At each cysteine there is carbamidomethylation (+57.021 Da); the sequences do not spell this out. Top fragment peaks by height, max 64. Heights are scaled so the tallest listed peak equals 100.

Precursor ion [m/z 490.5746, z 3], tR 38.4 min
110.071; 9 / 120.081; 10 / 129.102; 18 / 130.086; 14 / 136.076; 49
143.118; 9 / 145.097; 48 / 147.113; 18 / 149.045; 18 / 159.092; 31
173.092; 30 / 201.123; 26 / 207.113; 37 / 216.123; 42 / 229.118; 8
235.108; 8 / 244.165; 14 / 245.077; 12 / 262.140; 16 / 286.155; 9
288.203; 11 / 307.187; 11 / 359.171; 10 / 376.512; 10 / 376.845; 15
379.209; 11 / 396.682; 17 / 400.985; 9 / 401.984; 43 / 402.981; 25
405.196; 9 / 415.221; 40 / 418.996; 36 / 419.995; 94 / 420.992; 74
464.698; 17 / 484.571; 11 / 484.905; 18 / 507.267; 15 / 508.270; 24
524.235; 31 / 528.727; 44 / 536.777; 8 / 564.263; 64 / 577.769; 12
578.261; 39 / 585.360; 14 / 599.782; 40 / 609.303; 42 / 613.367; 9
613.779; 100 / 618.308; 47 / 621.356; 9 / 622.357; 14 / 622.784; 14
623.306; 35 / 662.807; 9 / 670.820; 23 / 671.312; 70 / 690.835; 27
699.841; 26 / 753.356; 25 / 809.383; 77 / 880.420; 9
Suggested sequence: AYYHLLEQVAPK, carrying a calcium ion in place of two protons (+37.947 Da) at an undetermined site (0.90)
Source protein: Plastin-2 (LCP1, P13796)
Annotation:
147.113	y(1)
244.165	y(2)
536.777	y(9)²⁺
618.308	y(10)²⁺
699.841	y(11)²⁺
235.108	b(2)
464.698	b(7)²⁺
528.727	b(8)²⁺
578.261	b(9)²⁺
613.779	b(10)²⁺
129.102	y(1)-H2O
130.086	y(1)-NH3
609.303	y(10)-H2O²⁺
690.835	y(11)-H2O²⁺
207.113	a(2)
484.571	precursor-H2O³⁺
110.071	imm. H
136.076	imm. Y
484.905	precursor-H2O³⁺ iso1

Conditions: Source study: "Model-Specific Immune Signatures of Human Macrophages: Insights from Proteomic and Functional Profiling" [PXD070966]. The sample was obtained from Homo sapiens. The sample: material: PBMC-derived macrophages; treatment: untreated; time: 48 h; medium: RPMI-1640 with 5% human serum and M-CSF. Digestion was done with trypsin. Instrument and fragmentation method: Orbitrap Exploris 480, HCD.